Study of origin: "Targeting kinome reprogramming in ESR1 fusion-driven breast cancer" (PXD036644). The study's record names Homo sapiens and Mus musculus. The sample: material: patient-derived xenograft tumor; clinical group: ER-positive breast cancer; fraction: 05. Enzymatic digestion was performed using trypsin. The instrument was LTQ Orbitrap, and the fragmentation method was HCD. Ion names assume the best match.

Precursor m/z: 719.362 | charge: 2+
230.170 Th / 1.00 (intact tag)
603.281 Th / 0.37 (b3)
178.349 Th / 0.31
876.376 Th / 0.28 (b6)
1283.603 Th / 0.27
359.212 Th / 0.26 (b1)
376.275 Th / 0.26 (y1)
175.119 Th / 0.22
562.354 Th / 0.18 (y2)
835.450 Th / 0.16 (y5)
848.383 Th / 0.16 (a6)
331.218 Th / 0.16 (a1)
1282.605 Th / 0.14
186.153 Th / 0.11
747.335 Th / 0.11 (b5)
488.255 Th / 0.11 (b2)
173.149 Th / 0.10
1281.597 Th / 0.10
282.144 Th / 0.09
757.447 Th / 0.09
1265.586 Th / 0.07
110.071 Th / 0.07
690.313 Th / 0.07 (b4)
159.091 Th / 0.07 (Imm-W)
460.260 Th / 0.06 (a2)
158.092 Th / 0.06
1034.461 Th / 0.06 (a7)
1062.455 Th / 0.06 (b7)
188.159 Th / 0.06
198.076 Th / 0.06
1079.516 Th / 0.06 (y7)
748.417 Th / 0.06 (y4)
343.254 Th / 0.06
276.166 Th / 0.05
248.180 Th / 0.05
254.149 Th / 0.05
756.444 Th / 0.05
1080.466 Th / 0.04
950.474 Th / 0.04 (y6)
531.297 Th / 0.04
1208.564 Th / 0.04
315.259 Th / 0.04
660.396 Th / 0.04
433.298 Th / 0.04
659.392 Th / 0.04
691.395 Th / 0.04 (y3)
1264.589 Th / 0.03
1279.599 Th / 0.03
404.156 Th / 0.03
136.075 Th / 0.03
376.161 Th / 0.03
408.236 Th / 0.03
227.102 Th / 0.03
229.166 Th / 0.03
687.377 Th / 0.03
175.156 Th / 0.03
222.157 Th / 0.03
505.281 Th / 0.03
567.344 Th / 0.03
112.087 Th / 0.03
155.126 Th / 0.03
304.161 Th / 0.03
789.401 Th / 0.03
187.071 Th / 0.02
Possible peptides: {"[+229.1629]-EEDSGEWK[+229.1629]": 0.90}
Modified residues: a TMT 6/10/11-plex tag on the N-terminus and a TMT 6/10/11-plex tag on K8
Formula: C57[13C]8H98N12[15N]2O22
Share of listed intensity explained: 56%
Backbone bonds with an ion: 7 of 7
Precursor neutral mass: 1436.709 Da
Order not shown by the fragments: none